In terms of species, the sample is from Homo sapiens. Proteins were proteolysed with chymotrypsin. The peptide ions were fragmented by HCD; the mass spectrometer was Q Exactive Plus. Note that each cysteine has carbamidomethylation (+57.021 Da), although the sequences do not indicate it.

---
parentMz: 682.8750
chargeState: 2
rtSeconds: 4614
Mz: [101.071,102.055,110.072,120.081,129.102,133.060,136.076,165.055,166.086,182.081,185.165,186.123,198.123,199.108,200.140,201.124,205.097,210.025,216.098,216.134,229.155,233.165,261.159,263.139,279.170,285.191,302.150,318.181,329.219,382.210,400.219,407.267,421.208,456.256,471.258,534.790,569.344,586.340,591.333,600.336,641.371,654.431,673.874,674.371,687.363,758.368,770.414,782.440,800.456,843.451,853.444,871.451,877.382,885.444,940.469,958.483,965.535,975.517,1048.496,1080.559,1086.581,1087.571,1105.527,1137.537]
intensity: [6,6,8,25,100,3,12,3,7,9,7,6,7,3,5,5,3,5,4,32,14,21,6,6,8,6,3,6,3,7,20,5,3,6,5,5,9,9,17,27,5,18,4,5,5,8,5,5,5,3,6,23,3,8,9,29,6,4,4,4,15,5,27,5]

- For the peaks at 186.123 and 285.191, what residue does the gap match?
  The two peaks differ by 99.068; this matches valine (V), residue mass 99.068.

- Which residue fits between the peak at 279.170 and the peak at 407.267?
  The gap comes to 128.097. The residue that fits is lysine (K), residue mass 128.095.

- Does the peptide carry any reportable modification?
  Yes, it has deamidation on Q6.

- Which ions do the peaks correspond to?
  {"y1": 166.086, "y2": 279.170, "y3": 407.267, "y9": 965.535, "y10": 1080.559, "b2": 186.123, "b3": 285.191, "b4": 400.219, "b5": 471.258, "b8": 758.368, "b9": 871.451, "b10": 958.483, "b11": 1086.581, "b12²⁺": 600.336, "y2-H2O": 261.159, "b4-H2O": 382.210, "b9-H2O": 853.444, "b10-H2O": 940.469, "b11-H2O²⁺": 534.790, "b12-H2O²⁺": 591.333, "a9": 843.451, "precursor-H2O²⁺": 673.874, "int LSK": 329.219, "imm F": 120.081, "precursor-H2O²⁺ isotope": 674.371}

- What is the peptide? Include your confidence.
  1) KGVDAQ[Deamidated]GTLSKIF 95%

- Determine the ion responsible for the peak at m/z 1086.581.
  m/z 1086.581 corresponds to b11, i.e. the first 11 residues (KGVDAQGTLSK), charge 1+.